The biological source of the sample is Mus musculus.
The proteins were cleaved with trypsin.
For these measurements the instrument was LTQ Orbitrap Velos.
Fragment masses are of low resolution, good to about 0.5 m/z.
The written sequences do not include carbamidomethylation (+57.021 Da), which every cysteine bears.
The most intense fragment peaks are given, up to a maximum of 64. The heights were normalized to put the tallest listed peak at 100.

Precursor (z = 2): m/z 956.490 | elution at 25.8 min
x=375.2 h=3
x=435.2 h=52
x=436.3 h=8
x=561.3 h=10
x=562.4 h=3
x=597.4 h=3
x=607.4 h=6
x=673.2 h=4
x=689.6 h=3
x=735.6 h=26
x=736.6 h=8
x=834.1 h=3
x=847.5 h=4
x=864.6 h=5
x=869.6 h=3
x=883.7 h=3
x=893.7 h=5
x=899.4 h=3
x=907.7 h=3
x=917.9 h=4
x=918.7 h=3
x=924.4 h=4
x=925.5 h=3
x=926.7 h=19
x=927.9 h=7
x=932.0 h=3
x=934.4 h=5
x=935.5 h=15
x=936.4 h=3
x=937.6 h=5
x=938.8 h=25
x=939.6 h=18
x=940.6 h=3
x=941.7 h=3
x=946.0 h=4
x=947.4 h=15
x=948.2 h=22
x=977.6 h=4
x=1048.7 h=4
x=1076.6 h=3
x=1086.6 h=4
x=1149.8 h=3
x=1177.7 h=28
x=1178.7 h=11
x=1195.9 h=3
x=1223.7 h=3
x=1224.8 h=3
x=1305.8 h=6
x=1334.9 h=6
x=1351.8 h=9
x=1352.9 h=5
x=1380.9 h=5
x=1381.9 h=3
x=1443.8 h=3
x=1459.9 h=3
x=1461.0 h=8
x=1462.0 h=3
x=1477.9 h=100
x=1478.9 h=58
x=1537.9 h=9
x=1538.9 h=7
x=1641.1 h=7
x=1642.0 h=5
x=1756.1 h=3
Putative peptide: AFRGEQFVLEKGDYPR, 0.99
Modified residues: none | Formula: C87H130N24O25 | Explained intensity: 66% | Bonds covered: 9 of 15 | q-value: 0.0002 | Protein: Beta-crystallin B3 (Crybb3, Q9JJU9) | Organism: Mus musculus | Neutral mass: 1910.965 Da
Peak labels:
ion	m/z
y3	435.2
y5	607.4
y6	735.6
y7	864.6
y8	977.6
y9	1076.6
y10	1223.7
y11	1351.8
y13	1537.9
b3	375.2
b5	561.3
b8	935.5
b9	1048.7
b10	1177.7
b11	1305.8
b13	1477.9
b13-18	1459.9
a10	1149.8
parent-18^2+	947.4
y3 iso1	436.3
b5 iso1	562.4
y6 iso1	736.6
b8 iso1	936.4
b10 iso1	1178.7
y11 iso1	1352.9
b13 iso1	1478.9
y13 iso1	1538.9